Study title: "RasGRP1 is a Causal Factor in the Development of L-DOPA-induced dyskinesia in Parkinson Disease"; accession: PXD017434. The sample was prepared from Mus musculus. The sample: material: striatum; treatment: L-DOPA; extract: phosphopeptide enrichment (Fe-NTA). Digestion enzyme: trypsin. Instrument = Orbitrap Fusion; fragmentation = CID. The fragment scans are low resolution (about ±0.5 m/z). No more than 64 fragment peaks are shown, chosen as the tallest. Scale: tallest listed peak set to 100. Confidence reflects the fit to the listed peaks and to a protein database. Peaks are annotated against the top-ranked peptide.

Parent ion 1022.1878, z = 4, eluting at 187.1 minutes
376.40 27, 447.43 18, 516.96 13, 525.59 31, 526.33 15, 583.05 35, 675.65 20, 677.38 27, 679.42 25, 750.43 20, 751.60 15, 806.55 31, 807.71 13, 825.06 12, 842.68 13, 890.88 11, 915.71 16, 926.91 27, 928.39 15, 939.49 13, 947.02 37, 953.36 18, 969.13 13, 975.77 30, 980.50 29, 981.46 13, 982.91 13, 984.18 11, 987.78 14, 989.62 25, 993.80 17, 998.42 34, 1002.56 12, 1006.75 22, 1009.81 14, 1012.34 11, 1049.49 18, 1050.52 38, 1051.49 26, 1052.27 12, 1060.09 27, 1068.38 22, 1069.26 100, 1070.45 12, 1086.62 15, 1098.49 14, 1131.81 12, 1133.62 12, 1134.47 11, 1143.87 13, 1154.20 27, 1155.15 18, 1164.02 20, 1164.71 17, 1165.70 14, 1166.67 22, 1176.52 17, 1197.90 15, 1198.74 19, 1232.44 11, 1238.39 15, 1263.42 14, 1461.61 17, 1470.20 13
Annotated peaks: 376.40: y1, 447.43: y2, 583.05: y8++, 677.38: y4, 679.42: b4, 750.43: b5, 806.55: y5, 807.71: y5 isotope, 980.50: b7, 981.46: b7 isotope, 1050.52: y7, 1051.49: y7 isotope, 1154.20: y21++, 1164.71: y8, 1165.70: y8 isotope, 1166.67: b8, 1461.61: b26++
Leading candidate: [+229.1629]-GQTYATEWSDDES[+79.9663]GNPFGGNEANGGANPFEDDAK[+229.1629] (prob. 45%); [+229.1629]-GQTYATEWS[+79.9663]DDESGNPFGGNEANGGANPFEDDAK[+229.1629] (prob. 40%)
Protein: Protein kinase C and casein kinase substrate in neurons protein 1 (Pacsin1, Q61644)
Precursor neutral mass: 4084.722 Da